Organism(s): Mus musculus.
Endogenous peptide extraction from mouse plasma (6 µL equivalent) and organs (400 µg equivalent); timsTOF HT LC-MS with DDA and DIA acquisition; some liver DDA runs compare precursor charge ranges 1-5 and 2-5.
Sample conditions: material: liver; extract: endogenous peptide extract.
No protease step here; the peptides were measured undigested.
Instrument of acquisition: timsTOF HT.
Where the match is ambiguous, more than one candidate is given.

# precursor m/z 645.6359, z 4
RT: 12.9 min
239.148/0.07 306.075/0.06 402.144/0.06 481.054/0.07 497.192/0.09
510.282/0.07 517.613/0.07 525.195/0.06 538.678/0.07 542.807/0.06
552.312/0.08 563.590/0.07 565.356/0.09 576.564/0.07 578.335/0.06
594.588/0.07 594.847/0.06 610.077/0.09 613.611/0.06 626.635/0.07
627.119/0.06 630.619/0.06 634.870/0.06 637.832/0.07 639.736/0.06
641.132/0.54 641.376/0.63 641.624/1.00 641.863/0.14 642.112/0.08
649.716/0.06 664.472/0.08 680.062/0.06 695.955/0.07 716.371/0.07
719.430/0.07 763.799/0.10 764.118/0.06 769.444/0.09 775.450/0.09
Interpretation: QKQKEEQKKLEELKAKAAGKGPL
Confidence: 0.60
Other possibilities: none of these (0.40)
Precursor neutral mass: 2578.514 Da
Fragment annotation:
239.148/0.07[b2-H2O] 306.075/0.06[unknown] 402.144/0.06[unknown] 481.054/0.07[unknown] 497.192/0.09[unknown]
510.282/0.07[unknown] 517.613/0.07[unknown] 525.195/0.06[unknown] 538.678/0.07[unknown] 542.807/0.06[unknown]
552.312/0.08[unknown] 563.590/0.07[unknown] 565.356/0.09[unknown] 576.564/0.07[unknown] 578.335/0.06[b9++]
594.588/0.07[unknown] 594.847/0.06[unknown] 610.077/0.09[unknown] 613.611/0.06[y22++++] 626.635/0.07[unknown]
627.119/0.06[unknown] 630.619/0.06[unknown] 634.870/0.06[b10++] 637.832/0.07[unknown] 639.736/0.06[unknown]
641.132/0.54[p-H2O++++] 641.376/0.63[p-NH3++++] 641.624/1.00[p-NH3++++ iso1] 641.863/0.14[unknown] 642.112/0.08[unknown]
649.716/0.06[unknown] 664.472/0.08[unknown] 680.062/0.06[b17+++] 695.955/0.07[unknown] 716.371/0.07[unknown]
719.430/0.07[unknown] 763.799/0.10[unknown] 764.118/0.06[unknown] 769.444/0.09[unknown] 775.450/0.09[unknown]